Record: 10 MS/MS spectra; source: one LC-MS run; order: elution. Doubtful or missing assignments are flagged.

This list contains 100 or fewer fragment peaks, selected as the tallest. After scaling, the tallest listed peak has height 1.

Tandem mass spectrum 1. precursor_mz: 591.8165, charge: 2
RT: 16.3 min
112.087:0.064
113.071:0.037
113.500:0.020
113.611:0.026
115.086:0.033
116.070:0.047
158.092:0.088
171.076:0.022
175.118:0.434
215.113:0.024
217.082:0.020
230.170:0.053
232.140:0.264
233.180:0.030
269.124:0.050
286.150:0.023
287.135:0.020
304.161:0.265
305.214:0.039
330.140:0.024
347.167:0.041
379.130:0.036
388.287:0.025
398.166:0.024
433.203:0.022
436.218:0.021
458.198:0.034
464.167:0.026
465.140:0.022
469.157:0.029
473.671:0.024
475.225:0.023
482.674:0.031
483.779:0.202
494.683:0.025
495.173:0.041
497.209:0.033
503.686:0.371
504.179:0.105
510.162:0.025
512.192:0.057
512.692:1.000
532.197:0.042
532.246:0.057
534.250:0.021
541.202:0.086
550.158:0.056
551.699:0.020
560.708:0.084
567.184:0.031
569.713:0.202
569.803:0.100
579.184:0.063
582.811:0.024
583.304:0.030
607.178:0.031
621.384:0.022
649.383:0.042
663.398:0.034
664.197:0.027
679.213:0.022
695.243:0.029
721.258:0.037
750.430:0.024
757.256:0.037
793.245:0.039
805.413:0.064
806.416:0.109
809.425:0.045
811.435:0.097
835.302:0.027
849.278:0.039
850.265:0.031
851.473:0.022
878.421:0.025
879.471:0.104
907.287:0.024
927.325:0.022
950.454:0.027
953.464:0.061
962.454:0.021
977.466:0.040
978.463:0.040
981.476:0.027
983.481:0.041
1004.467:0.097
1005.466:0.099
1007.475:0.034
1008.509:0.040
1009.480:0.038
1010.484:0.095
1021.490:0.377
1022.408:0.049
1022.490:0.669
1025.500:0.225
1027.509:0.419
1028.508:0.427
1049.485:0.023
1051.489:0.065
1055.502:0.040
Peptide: TDK[+304.2071]TEER (prob. 95%)
Modified residues: a TMTpro tag on K3 | Explained intensity: 18% | Taxon: Homo sapiens
Fragment ions:
* 175.12 = y1
* 304.16 = y2
* 433.20 = y3
* 534.25 = y4
* 483.78 = y5^2
* 217.08 = b2
* 649.38 = b3
* 750.43 = b4
* 879.47 = b5
* 1008.51 = b6
* 158.09 = y1-NH3
* 286.15 = y2-H2O
* 287.14 = y2-NH3
* 621.38 = a3
* 851.47 = a5
* 582.81 = prec-H2O^2
* 583.30 = prec-NH3^2
* 112.09 = immonium R-NH3
* 305.21 = intact tag

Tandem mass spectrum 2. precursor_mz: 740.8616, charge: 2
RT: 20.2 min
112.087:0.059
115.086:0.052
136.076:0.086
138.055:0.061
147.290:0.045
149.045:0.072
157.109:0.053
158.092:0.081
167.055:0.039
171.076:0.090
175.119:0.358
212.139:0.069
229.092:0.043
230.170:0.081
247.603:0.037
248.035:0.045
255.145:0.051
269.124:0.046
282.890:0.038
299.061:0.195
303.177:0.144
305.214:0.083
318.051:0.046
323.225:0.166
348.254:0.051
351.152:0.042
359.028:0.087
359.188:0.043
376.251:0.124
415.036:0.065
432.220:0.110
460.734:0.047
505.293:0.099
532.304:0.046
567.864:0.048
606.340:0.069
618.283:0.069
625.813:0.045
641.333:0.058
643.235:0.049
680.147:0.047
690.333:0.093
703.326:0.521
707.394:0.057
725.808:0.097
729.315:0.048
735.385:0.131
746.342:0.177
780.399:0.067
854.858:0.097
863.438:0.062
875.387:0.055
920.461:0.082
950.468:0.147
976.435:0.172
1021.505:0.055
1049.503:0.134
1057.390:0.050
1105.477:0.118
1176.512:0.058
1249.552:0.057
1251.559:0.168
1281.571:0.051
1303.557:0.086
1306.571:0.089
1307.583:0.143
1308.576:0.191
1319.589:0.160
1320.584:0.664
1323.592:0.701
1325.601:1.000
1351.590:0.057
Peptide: [+304.2071]-AETEQGEQ[+0.9840]QR (prob. 90%); alternatively [+304.2071]-AETEQGEQQ[+0.9840]R (prob. 10%)
Modified residues: a TMTpro tag on the N-terminus and deamidation on Q8 | Explained intensity: 27% | Taxon: Homo sapiens
Fragment ions for the first candidate:
* 175.12 = y1
* 303.18 = y2
* 432.22 = y3
* 618.28 = y5
* 746.34 = y6
* 875.39 = y7
* 976.44 = y8
* 1105.48 = y9
* 376.25 = b1
* 505.29 = b2
* 606.34 = b3
* 735.39 = b4
* 863.44 = b5
* 920.46 = b6
* 1049.50 = b7
* 157.11 = y1-H2O
* 158.09 = y1-NH3
* 729.32 = y6-NH3
* 348.25 = a1
* 1021.51 = a7
* 112.09 = immonium R-NH3
* 305.21 = intact tag

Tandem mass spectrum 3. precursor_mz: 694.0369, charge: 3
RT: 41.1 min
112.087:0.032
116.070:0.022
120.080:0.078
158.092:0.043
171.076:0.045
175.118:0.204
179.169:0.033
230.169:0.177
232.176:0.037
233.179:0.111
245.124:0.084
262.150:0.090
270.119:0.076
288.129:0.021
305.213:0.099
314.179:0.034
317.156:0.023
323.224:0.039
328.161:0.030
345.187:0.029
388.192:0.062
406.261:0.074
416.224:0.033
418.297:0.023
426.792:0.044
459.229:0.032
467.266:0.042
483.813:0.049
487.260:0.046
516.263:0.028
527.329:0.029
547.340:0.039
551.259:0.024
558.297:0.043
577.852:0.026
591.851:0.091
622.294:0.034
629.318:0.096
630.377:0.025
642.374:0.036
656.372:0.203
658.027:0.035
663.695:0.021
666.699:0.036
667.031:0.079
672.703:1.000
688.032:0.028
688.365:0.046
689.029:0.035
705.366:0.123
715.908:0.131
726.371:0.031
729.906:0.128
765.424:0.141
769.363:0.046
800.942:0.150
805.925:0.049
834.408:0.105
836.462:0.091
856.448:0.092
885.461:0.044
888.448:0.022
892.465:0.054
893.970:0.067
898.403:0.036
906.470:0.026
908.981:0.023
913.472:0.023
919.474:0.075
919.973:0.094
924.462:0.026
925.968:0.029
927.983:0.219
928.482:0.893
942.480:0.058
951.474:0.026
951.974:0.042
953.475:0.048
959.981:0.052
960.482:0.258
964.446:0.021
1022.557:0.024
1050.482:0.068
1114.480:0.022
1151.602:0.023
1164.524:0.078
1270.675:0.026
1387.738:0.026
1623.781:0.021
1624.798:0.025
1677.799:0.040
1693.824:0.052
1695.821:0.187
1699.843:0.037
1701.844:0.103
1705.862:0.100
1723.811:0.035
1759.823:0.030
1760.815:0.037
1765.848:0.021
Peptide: no confident match

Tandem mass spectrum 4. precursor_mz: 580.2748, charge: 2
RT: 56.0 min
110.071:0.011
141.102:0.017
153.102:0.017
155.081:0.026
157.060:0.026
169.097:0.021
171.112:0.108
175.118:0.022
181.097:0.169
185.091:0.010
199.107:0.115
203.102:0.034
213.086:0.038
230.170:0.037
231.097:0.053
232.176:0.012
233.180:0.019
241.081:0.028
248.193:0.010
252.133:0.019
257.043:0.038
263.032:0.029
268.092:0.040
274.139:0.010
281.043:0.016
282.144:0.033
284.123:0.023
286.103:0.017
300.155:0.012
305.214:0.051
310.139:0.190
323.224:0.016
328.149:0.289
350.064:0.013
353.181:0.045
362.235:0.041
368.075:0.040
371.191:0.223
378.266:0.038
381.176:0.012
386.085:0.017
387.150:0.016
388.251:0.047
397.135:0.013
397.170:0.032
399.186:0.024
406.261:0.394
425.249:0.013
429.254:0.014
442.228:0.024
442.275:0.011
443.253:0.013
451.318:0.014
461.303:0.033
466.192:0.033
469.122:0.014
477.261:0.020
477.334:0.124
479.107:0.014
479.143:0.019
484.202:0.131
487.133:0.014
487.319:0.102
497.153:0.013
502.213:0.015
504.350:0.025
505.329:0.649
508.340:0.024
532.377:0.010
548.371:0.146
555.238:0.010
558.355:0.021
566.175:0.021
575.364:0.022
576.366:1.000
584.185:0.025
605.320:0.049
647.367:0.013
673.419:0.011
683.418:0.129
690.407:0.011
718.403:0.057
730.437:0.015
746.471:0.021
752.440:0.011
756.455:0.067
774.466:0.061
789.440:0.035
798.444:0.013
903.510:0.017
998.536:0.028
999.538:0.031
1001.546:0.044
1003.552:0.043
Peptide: [+304.2071]-TVAPTEC[+47.9847]S (prob. 90%)
Modified residues: a TMTpro tag on the N-terminus and trioxidation on C7 | Explained intensity: 70%
Fragment ions:
* 257.04 = y2
* 386.09 = y3
* 487.13 = y4
* 584.19 = y5
* 406.26 = b1
* 505.33 = b2
* 576.37 = b3
* 673.42 = b4
* 774.47 = b5
* 903.51 = b6
* 368.08 = y3-H2O
* 469.12 = y4-H2O
* 566.18 = y5-H2O
* 487.32 = b2-H2O
* 558.36 = b3-H2O
* 756.46 = b5-H2O
* 378.27 = a1
* 477.33 = a2
* 548.37 = a3
* 746.47 = a5
* 141.10 = int(AP-CO)
* 169.10 = int(AP)
* 171.11 = int(VA)
* 181.10 = int(PT-H2O)
* 199.11 = int(PT)
* 203.10 = int(TE-CO)
* 213.09 = int(TE-H2O)
* 231.10 = int(TE)
* 263.03 = int(EC[+47.9847]-H2O)
* 281.04 = int(EC[+47.9847])
* 310.14 = int(PTE-H2O)
* 328.15 = int(PTE)
* 399.19 = int(APTE)
* 479.14 = int(PTEC[+47.9847])
* 305.21 = intact tag

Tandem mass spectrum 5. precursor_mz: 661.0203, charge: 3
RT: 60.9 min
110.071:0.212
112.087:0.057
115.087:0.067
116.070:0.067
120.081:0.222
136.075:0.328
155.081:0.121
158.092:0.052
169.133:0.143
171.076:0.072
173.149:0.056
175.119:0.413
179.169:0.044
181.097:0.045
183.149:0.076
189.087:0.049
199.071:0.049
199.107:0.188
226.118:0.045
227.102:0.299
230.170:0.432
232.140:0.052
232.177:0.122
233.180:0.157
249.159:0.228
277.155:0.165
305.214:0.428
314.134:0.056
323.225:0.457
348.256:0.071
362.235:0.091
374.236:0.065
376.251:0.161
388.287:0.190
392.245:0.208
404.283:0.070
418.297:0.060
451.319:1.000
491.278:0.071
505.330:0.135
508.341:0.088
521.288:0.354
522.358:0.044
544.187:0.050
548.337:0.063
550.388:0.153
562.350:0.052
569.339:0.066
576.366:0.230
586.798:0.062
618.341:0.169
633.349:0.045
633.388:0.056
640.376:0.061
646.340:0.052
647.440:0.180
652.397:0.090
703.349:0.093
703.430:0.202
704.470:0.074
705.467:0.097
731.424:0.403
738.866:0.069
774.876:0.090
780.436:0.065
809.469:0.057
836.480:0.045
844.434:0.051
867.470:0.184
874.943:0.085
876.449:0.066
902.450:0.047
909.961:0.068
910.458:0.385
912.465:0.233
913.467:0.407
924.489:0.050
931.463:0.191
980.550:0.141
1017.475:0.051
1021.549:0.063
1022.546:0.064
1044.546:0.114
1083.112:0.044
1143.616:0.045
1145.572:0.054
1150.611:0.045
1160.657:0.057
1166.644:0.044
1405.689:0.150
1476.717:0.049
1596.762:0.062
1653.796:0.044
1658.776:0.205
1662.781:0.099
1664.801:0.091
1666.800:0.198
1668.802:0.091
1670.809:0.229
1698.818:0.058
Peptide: [+304.2071]-SLAPYAQDTQEK[+304.2071] plus a sodium ion in place of a proton (+21.982 Da), site not determined (prob. 90%)
Taxon: Homo sapiens
Fragment ions:
* 451.32 = y1
* 809.47 = y4
* 1145.57 = y7
* 1405.69 = y9
* 703.35 = y9^2
* 1476.72 = y10
* 738.87 = y10^2
* 392.25 = b1
* 505.33 = b2
* 576.37 = b3
* 836.48 = b5
* 562.35 = y2-H2O
* 136.08 = immonium Y
* 305.21 = intact tag

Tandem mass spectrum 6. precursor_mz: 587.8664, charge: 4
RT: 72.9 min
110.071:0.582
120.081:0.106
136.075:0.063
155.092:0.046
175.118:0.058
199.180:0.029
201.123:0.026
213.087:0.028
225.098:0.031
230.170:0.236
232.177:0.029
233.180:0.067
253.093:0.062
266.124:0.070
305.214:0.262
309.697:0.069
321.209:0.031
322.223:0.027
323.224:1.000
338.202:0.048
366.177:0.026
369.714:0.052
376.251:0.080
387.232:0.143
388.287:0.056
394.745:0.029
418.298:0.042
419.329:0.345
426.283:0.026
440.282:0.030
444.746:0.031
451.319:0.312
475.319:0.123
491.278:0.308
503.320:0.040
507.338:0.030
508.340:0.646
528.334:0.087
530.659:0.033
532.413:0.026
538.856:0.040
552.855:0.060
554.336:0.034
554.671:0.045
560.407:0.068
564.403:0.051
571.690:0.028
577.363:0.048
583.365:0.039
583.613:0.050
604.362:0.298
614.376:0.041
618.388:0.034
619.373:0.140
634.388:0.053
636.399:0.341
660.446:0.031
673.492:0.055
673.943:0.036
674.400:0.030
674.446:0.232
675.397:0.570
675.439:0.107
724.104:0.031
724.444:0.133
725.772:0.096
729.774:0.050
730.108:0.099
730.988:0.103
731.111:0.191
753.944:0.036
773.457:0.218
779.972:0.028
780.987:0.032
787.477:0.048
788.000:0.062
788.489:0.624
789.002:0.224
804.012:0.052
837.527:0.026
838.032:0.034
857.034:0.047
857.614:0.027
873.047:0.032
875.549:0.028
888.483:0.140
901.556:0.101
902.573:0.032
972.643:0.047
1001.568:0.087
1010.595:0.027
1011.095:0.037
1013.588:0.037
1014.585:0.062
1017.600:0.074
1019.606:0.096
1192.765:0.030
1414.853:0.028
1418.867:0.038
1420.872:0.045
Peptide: none found

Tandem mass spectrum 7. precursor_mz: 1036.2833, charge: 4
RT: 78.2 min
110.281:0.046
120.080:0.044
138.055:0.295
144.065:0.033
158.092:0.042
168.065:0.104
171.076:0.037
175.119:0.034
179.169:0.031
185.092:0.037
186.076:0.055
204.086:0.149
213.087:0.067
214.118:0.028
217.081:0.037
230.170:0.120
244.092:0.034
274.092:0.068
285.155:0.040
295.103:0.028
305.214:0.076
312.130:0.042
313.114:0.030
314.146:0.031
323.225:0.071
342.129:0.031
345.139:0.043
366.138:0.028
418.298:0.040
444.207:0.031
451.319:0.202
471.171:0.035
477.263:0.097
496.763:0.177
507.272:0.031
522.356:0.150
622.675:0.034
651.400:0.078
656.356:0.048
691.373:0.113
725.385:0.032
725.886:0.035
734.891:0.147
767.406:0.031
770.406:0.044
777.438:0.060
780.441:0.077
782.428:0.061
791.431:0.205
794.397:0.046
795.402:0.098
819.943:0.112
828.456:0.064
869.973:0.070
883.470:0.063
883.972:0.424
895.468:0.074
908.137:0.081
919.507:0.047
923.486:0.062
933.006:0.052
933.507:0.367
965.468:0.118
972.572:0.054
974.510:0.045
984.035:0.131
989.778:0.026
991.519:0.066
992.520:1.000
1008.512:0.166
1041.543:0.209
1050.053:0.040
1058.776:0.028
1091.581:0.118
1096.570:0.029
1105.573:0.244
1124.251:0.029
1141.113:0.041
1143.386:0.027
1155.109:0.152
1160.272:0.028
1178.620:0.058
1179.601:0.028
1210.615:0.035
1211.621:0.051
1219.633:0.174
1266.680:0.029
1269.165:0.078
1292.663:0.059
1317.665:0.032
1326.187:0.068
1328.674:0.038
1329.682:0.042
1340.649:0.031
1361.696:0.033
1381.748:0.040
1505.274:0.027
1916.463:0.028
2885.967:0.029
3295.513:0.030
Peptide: [+304.2071]-Q[+0.9840]K[+304.2071]QEEESLGQVTDQVEVNAQNSVPDEEAK[+304.2071] (prob. 75%); alternatively [+304.2071]-QK[+304.2071]Q[+0.9840]EEESLGQVTDQVEVNAQNSVPDEEAK[+304.2071] (prob. 25%)
Taxon: Homo sapiens
Fragment ions for the first candidate:
* 451.32 = y1
* 522.36 = y2
* 651.40 = y3
* 780.44 = y4
* 895.47 = y5
* 992.52 = y6
* 496.76 = y6^2
* 1091.58 = y7
* 1178.62 = y8
* 1292.66 = y9
* 1381.75 = b6
* 691.37 = b6^2
* 734.89 = b7^2
* 791.43 = b8^2
* 819.94 = b9^2
* 883.97 = b10^2
* 933.51 = b11^2
* 984.04 = b12^2
* 1041.54 = b13^2
* 1105.57 = b14^2
* 1155.11 = b15^2
* 1219.63 = b16^2
* 1269.17 = b17^2
* 1326.19 = b18^2
* 1361.70 = b19^2
* 974.51 = y6-H2O
* 794.40 = y12-H2O^2
* 1328.67 = y22-H2O^2
* 725.89 = b7-H2O^2
* 782.43 = b8-H2O^2
* 1096.57 = b14-H2O^2
* 1210.62 = b16-H2O^2
* 1317.67 = b18-NH3^2
* 185.09 = int(PD-CO)
* 213.09 = int(PD)
* 214.12 = int(VN)
* 217.08 = int(ES)
* 244.09 = int(DQ)
* 285.16 = int(GQV)
* 314.15 = int(NAQ)
* 342.13 = int(PDE)
* 345.14 = int(TDQ)
* 444.21 = int(QVTD)
* 471.17 = int(PDEE)
* 305.21 = intact tag

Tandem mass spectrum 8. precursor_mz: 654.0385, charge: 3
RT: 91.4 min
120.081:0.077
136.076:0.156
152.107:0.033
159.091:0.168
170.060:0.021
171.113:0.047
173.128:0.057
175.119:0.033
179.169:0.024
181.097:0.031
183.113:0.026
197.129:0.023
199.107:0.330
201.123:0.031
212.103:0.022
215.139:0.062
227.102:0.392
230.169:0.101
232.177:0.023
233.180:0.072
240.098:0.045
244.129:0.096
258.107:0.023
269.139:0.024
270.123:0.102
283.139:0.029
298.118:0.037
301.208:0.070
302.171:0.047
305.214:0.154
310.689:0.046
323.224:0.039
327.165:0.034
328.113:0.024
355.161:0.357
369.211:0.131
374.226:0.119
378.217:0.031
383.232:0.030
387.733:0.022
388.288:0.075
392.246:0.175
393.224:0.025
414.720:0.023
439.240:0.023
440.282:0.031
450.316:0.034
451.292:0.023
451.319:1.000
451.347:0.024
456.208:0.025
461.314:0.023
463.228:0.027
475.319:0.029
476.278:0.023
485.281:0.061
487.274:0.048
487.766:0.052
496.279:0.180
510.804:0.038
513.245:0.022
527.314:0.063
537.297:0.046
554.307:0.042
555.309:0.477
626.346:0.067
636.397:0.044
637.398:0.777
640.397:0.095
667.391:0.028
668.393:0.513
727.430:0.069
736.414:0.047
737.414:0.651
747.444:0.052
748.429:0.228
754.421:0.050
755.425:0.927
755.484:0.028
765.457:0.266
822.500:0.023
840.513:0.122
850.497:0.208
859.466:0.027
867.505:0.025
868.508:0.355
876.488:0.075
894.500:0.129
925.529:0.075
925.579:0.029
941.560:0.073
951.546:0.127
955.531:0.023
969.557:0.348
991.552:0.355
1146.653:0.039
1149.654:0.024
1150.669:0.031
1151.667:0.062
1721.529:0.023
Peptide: [+304.2071]-SYLSLTPEQWK[+304.2071] (prob. 99%)
Modified residues: a TMTpro tag on the N-terminus and a TMTpro tag on K11 | Explained intensity: 80% | Specificity: one end was not made by the enzyme
Fragment ions:
* 451.32 = y1
* 637.40 = y2
* 765.46 = y3
* 383.23 = y3^2
* 894.50 = y4
* 991.55 = y5
* 496.28 = y5^2
* 392.25 = b1
* 555.31 = b2
* 668.39 = b3
* 755.43 = b4
* 868.51 = b5
* 969.56 = b6
* 310.69 = y2-NH3^2
* 747.44 = y3-H2O
* 748.43 = y3-NH3
* 876.49 = y4-H2O
* 439.24 = y4-NH3^2
* 487.27 = y5-H2O^2
* 487.77 = y5-NH3^2
* 537.30 = b2-H2O
* 737.41 = b4-H2O
* 850.50 = b5-H2O
* 951.55 = b6-H2O
* 527.31 = a2
* 640.40 = a3
* 727.43 = a4
* 840.51 = a5
* 941.56 = a6
* 171.11 = int(TP-CO)
* 173.13 = int(LS-CO)
* 181.10 = int(TP-H2O)
* 183.11 = int(LS-H2O)
* 197.13 = int(LT-H2O)
* 199.11 = int(TP)
* 201.12 = int(LS)
* 215.14 = int(LT)
* 227.10 = int(PE)
* 240.10 = int(EQ-H2O)
* 258.11 = int(EQ)
* 302.17 = int(SLT)
* 355.16 = int(PEQ)
* 456.21 = int(TPEQ)
* 136.08 = immonium Y
* 159.09 = immonium W
* 305.21 = intact tag

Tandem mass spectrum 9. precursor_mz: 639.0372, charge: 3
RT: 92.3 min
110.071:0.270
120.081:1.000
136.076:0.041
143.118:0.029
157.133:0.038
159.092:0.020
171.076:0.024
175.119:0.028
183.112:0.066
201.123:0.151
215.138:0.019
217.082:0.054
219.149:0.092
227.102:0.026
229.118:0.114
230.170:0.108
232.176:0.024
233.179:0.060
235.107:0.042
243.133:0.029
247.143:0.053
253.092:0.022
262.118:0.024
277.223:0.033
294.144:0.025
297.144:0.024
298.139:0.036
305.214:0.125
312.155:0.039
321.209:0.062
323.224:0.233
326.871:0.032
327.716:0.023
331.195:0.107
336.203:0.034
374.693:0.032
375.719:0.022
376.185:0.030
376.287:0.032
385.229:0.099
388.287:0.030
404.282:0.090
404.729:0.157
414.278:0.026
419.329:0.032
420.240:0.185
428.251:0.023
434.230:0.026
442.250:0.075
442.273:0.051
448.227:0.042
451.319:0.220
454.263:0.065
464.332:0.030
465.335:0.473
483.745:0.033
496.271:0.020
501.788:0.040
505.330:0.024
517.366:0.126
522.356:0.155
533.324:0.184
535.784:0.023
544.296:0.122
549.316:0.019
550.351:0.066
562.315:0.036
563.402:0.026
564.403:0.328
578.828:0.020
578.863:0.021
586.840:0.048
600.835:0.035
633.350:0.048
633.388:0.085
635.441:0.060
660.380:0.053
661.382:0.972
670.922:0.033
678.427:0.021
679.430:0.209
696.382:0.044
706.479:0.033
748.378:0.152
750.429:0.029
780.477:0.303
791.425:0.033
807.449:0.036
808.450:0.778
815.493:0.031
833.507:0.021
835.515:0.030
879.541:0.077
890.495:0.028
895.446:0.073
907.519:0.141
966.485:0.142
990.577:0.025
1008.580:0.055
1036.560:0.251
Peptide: none found

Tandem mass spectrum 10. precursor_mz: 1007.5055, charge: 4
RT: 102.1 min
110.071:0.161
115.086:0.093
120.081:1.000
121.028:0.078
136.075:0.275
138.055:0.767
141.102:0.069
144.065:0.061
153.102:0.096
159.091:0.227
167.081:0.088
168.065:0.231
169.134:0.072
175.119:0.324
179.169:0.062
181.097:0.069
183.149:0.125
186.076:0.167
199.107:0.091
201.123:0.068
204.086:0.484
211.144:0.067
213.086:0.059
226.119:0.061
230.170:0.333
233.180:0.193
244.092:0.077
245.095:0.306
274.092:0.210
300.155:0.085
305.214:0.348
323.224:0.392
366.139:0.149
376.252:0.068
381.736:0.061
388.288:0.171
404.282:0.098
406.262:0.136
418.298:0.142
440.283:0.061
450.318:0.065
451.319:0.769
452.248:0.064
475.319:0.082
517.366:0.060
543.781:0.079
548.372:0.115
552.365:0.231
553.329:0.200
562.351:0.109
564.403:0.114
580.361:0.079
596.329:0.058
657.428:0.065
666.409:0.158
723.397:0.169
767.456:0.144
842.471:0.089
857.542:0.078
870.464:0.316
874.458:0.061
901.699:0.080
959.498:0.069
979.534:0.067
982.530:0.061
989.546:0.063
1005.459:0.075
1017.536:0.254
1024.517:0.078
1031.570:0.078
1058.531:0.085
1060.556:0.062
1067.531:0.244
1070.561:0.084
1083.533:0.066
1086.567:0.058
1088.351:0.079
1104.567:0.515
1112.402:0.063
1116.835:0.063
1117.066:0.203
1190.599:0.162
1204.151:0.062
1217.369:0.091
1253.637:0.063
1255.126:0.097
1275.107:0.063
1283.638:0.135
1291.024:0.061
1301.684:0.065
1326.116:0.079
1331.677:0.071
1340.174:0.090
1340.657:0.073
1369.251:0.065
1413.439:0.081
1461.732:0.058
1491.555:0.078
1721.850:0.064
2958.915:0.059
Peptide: [+304.2071]-TFP[+15.9949]GFFSPM[+15.9949]LGEFVSETESRGSESGIFTNTK[+304.2071] (prob. 45%); alternatively [+304.2071]-TFP[+15.9949]GFFSP[+15.9949]MLGEFVSETESRGSESGIFTNTK[+304.2071] (prob. 25%); alternatively another sequence or form (prob. 30%)
Fragment ions for the first candidate:
* 451.32 = y1
* 552.37 = y2
* 666.41 = y3
* 767.46 = y4
* 959.50 = y15^2
* 1067.53 = y17^2
* 1117.07 = y18^2
* 1190.60 = y19^2
* 1255.13 = y20^2
* 1283.64 = y21^2
* 1340.17 = y22^2
* 406.26 = b1
* 553.33 = b2
* 723.40 = b4
* 870.46 = b5
* 1017.54 = b6
* 1104.57 = b7
* 1461.73 = b10
* 1058.53 = y17-H2O^2
* 1275.11 = y21-NH3^2
* 842.47 = a5
* 989.55 = a6
* 300.16 = int(LGE)
* 120.08 = immonium F
* 305.21 = intact tag

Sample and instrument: Sample from Homo sapiens. Digestion was done with trypsin. Note that the data were acquired on Orbitrap Exploris 480 with HCD fragmentation.